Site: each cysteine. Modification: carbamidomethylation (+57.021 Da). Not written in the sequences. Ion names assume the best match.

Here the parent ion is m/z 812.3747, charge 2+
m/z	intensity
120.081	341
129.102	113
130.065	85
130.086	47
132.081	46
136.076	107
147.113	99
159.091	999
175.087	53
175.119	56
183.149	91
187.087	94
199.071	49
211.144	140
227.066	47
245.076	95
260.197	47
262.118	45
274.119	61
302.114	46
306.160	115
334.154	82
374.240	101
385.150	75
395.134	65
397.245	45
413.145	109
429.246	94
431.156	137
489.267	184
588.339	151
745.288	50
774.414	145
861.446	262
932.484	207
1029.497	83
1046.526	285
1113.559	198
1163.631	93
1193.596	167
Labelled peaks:
120.081: immonium F
129.102: y1-H2O
130.086: y1-NH3
147.113: y1
159.091: immonium W
227.066: b2-H2O
245.076: b2
260.197: y2
262.118: internal FN
274.119: internal SW
302.114: internal DW
306.160: internal WF-CO
334.154: internal WF
374.240: y3
413.145: b3-H2O
431.156: b3
489.267: y4
588.339: y5
745.288: b6-H2O
774.414: y6
861.446: y7
932.484: y8
1029.497: y9-NH3
1046.526: y9
1193.596: y10
Sequences that fit:
1. EDWFNASWVDNLK 0.99
Calculated mass: 1622.7365 Da | Mass error: -1.0 ppm | Matched intensity: 76% | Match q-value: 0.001 | Residues whose order the peaks leave open: E1-D2

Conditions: Digested with trypsin. The instrument was Q Exactive HF, and the fragmentation method was HCD.